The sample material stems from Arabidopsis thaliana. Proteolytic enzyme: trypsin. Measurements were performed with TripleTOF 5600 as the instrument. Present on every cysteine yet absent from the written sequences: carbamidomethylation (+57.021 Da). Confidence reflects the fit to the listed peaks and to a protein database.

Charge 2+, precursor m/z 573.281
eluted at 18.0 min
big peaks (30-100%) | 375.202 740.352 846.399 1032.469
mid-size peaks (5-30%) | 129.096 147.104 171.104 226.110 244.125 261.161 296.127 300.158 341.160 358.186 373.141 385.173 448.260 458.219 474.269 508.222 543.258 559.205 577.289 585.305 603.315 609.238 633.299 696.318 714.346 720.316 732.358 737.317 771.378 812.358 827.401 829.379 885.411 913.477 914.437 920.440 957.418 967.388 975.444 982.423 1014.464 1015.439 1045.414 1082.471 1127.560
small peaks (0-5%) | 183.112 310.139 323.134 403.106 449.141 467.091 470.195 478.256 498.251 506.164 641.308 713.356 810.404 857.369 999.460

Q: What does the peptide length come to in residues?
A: Length: 10 residues.

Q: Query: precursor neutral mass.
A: Subtract 1.00728 from the m/z and multiply the result by 2: 1144.547 Da.

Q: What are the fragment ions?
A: 261.161 (y2), 375.202 (y3), 474.269 (y4), 603.315 (y5), 732.358 (y6), 846.399 (y7), 975.444 (y8), 1032.469 (y9), 300.158 (b3), 885.411 (b8), 585.305 (y5-H2O), 714.346 (y6-H2O), 829.379 (y7-NH3), 1014.464 (y9-H2O), 1015.439 (y9-NH3), 508.222 (y9-NH3 2+), 982.423 (b9-NH3), 373.141 (internal-ENE)

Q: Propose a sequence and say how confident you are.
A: IGENEEVNNK
Match confidence: almost certain, 99%

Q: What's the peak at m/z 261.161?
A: What appears at m/z 261.161 is y2, namely the last 2 residues (NK), charge 1+.

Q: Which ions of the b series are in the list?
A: b3 and b8.

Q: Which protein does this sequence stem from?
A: Spc97 / Spc98 family of spindle pole body (SBP) component (At3g43610, A0A1I9LLJ3), residues 148 to 157; the same sequence is also encoded elsewhere (other genes: 4).